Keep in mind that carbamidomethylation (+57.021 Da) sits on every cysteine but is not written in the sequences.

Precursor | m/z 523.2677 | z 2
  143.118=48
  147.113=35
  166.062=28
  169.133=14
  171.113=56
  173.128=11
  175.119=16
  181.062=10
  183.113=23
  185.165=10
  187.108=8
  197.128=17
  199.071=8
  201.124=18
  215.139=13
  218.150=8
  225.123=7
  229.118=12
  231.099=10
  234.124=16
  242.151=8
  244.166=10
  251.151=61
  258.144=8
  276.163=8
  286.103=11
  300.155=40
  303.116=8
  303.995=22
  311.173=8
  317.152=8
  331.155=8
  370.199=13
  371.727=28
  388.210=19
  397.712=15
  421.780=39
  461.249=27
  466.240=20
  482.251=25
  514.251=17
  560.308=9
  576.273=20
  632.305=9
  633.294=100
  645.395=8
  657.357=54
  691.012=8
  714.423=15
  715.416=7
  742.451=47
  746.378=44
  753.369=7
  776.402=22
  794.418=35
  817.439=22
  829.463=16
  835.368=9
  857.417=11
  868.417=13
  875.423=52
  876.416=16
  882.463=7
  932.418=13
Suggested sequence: AVELGN(deam)GQTR (confident, 98%)
Formula: C42H72N14O17
Precursor error: +0.8 ppm
Ion assignments:
| m/z | ion |
|---|---|
| 633.29 | y(6) |
| 171.11 | b(2) |
| 875.42 | y(8) |
| 143.12 | a(2) |
| 746.38 | y(7) |
| 300.16 | b(3) |
| 461.25 | y(4) |
| 576.27 | y(5) |
| 175.12 | y(1) |
| 857.42 | y(8)-H2O |
| 276.16 | y(2) |
| 317.15 | y(6)²⁺ |

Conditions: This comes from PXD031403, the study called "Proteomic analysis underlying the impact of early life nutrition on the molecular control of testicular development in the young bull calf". Sample: Bos taurus. Experimental condition: material: testes parenchyma. Proteins were subjected to digestion with trypsin. Setup: Q Exactive, HCD.